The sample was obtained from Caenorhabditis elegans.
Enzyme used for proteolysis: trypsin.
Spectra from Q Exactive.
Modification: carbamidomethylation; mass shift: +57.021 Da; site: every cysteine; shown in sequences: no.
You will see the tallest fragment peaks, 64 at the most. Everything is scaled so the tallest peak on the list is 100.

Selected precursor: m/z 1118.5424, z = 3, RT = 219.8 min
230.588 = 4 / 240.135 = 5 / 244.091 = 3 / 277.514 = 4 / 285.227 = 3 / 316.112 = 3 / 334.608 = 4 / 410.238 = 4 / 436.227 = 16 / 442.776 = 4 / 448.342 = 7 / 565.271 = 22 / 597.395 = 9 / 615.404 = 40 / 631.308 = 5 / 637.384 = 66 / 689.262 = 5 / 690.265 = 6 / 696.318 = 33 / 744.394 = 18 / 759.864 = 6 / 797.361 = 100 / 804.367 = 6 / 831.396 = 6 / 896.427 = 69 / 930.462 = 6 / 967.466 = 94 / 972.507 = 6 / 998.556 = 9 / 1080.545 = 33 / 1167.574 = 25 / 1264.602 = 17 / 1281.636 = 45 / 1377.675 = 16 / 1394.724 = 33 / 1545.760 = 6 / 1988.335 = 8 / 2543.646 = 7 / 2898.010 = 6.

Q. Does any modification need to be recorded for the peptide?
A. No modification to report.

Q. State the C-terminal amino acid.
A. R (arginine).

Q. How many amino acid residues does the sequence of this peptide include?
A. Residue count: 29.

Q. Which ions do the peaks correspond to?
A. 240.135 is b2-H2O, 244.091 is internal EN, 316.112 is internal DAE, 436.227 is y3, 565.271 is y4, 631.308 is b5, 696.318 is y5, 744.394 is b6, 797.361 is y6, 896.427 is y7, 967.466 is y8, 972.507 is b8, 1080.545 is y9, 1167.574 is y10, 1264.602 is y11-NH3, 1281.636 is y11, 1377.675 is y12-NH3, 1394.724 is y12, 1545.760 is b13

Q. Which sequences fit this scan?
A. EKMELIDLEDDTIDAEVLNSLAVTMENFR [0.99]

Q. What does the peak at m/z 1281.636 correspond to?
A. m/z 1281.636, ion y11, the last 11 residues (NSLAVTMENFR), charge 1+.